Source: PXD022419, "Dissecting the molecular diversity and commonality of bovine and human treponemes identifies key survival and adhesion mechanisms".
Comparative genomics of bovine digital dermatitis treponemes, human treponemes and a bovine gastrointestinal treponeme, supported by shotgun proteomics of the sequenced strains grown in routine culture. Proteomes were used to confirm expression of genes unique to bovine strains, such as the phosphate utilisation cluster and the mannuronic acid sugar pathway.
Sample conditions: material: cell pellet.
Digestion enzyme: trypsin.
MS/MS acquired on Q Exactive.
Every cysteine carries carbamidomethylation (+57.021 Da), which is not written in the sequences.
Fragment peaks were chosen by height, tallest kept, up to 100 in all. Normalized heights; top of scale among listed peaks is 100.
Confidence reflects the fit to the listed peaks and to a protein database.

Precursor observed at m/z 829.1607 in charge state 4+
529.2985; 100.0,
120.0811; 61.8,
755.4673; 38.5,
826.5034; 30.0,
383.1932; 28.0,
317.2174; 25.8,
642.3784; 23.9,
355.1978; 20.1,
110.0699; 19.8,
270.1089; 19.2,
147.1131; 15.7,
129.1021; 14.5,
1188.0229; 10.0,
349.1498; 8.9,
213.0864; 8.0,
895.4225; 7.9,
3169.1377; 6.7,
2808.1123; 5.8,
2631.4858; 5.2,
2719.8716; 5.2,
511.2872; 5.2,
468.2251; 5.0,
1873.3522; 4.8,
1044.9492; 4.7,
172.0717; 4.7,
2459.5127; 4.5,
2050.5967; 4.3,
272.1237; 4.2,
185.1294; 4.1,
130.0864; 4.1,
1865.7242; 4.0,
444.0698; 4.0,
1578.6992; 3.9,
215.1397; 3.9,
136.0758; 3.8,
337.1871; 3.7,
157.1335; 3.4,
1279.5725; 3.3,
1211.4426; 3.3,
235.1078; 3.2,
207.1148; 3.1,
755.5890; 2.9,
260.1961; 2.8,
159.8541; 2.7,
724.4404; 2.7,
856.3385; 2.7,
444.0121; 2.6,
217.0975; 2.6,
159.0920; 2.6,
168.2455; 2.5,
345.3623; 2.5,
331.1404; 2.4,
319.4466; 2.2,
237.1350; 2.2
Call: FSNFKDGVFSEFFHVNDADGNLALIPDGIK
Conf.: strong
Chemical formula: C153H221N37O46; Error: +1.4 ppm; Cleavages seen: 11 of 29; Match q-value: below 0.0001; Protein match: NAD(P)-dependent alcohol dehydrogenase (adh, A0A0B7H1Q9); Residues: 112-141; Residues the ladder does not order: F1-S2, F4-V8, F9-N21, P26-D27
Peak identities: H immonium 110.07; F immonium 120.08; y1-H2O 129.10; y1-NH3 130.09; y1 147.11; int LA-CO 157.13; int GN 172.07; int LA 185.13; a2 207.11; int PD 213.09; b2-H2O 217.10; b2 235.11; int HV 237.14; y2 260.20; int PDG 270.11; int DGV 272.12; y3 317.22; b3-H2O 331.14; b3 349.15; int IPDG 383.19; y5-H2O 511.29; y5 529.30; y6 642.38; y7 755.47; y8 826.50; b8 895.42; b21++ 1188.02